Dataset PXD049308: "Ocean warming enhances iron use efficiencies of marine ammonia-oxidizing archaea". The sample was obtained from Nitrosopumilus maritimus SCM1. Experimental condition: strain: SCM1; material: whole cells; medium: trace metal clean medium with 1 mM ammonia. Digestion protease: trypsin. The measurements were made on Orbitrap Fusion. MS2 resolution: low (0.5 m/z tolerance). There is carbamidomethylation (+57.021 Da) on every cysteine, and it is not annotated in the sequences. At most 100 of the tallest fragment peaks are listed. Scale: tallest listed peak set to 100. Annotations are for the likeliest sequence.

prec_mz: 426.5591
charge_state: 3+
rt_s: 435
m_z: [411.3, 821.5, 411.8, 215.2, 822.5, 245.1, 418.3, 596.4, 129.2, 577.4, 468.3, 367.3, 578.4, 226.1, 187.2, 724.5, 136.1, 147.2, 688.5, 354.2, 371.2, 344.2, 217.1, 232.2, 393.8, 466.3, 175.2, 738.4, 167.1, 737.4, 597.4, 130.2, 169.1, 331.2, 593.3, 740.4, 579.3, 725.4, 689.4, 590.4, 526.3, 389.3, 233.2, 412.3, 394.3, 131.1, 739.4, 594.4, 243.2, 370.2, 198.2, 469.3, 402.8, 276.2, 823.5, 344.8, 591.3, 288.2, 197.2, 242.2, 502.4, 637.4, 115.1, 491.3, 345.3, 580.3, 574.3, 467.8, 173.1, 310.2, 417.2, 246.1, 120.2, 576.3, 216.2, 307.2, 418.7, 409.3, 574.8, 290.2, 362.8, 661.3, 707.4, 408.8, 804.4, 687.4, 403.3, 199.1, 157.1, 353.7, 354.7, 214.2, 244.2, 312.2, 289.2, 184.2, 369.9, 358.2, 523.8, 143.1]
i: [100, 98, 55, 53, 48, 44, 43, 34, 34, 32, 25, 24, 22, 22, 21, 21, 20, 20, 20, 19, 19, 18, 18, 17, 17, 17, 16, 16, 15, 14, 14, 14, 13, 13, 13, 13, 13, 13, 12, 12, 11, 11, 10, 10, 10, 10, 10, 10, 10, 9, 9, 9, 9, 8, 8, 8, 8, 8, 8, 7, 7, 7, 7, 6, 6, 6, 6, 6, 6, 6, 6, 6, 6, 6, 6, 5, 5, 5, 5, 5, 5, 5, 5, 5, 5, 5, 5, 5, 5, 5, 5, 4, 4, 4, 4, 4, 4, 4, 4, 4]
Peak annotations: [(411.3, "y7^2"), (821.5, "y7"), (215.2, "b2"), (822.5, "y7 iso1"), (596.4, "y5"), (468.3, "y4"), (187.2, "a2"), (724.5, "y6"), (344.2, "b3"), (232.2, "y2"), (175.2, "y1"), (597.4, "y5 iso1"), (331.2, "y3"), (725.4, "y6 iso1"), (469.3, "y4 iso1"), (197.2, "b2-H2O"), (362.8, "y6^2"), (214.2, "y2-H2O")]
Best match: VDEIPQQHVGR
Confidence: very strong
Molecular formula: C54H88N18O18
Calculated monoisotopic mass: 1276.6524 Da
Share of listed intensity explained: 36%
Backbone bonds with an ion: 9 of 10
Protein match: AAA family ATPase, CDC48 subfamily (Nmar_0011, A9A502)
Position in protein: 8-18
Organism: Nitrosopumilus maritimus
Measured neutral mass: 1276.655 Da
Residues whose order the peaks leave open: V1-D2